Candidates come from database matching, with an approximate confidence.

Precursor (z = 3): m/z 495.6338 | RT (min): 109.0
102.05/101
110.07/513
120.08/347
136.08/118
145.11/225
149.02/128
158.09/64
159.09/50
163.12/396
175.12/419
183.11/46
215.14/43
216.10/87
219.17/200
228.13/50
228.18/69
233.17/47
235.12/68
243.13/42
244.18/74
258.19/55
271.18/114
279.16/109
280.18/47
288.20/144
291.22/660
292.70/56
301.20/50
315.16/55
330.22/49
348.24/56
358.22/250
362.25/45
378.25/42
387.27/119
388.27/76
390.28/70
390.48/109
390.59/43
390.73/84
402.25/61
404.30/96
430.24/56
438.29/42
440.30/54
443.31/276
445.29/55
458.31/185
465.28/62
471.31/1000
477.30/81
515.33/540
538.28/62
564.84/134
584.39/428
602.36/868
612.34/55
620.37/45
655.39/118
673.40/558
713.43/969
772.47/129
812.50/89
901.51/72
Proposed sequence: [iTRAQ4plex]-VNILEVASGAVLR
Conf.: confident, 99%
Calculated mass: 1483.8844 Da | Error: -3.3 ppm | Share of listed intensity explained: 62% | Bond coverage: 12 of 12 | Taxon: Homo sapiens
Peak annotations:
| m/z | ion |
|---|---|
| 175.12 | y1 +R |
| 288.20 | y2 +L |
| 387.27 | y3 +V |
| 458.31 | y4 +A |
| 515.33 | y5 +G |
| 602.36 | y6 +S |
| 673.40 | y7 +A |
| 772.47 | y8 +V |
| 901.51 | y9 +E |
| 244.18 | b1 +[iTRAQ4plex]-V |
| 358.22 | b2 +N |
| 471.31 | b3 +I |
| 584.39 | b4 +L |
| 713.43 | b5 +E |
| 812.50 | b6 +V |
| 158.09 | y1-NH3 |
| 271.18 | y2-NH3 |
| 440.30 | y4-H2O |
| 655.39 | y7-H2O |
| 443.31 | a3 |
| 215.14 | LE-CO internal |
| 216.10 | ASG internal |
| 228.13 | NI internal |
| 243.13 | LE internal |
| 315.16 | VASG internal |
| 102.05 | Imm-E |
| 145.11 | tag ion |

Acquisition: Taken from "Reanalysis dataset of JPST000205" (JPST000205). Sample organism: Homo sapiens. Sample conditions: strain: HCT116; material: cells; health: colorectal cancer; itraq mix: metastatic clone (116, 117) vs non-metastatic parent clone (114, 115). The sample was digested using trypsin. MS instrument: LTQ Orbitrap Velos.